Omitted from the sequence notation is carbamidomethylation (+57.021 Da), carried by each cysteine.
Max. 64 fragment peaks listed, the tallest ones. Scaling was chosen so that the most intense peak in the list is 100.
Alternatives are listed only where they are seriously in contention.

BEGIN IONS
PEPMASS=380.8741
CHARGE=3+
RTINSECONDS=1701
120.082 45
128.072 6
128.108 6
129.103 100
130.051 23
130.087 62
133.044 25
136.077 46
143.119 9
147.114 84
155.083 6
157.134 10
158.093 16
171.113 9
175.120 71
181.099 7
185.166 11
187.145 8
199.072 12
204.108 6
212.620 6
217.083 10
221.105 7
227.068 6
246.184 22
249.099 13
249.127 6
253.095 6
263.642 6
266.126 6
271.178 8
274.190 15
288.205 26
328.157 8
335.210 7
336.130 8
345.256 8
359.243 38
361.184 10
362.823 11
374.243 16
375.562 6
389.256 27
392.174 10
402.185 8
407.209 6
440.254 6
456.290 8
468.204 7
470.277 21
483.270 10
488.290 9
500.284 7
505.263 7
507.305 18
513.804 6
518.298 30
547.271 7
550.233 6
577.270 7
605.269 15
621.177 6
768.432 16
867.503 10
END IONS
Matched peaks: 147.11 y_1 +K | 246.18 y_2 +V | 345.26 y_3 +V | 266.13 b_2 +QH | 129.10 y_1-H2O | 130.09 y_1-NH3 | 456.29 y_4-NH3 | 249.10 b_2-NH3 | 336.13 b_3-NH3 | 550.23 b_5-NH3
Interpretation: QHSVDTQVVK - 0.90
Explained intensity: 30% | Bonds covered: 4 of 9 | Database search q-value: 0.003

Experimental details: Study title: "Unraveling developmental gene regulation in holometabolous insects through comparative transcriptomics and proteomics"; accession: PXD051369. Organism(s): Bombyx mori. Experimental condition: material: whole animal; time: egg, freshly laid (white); stage: egg. Protease used: trypsin. Fragmentation was carried out by HCD, with Orbitrap Exploris 480 as the instrument.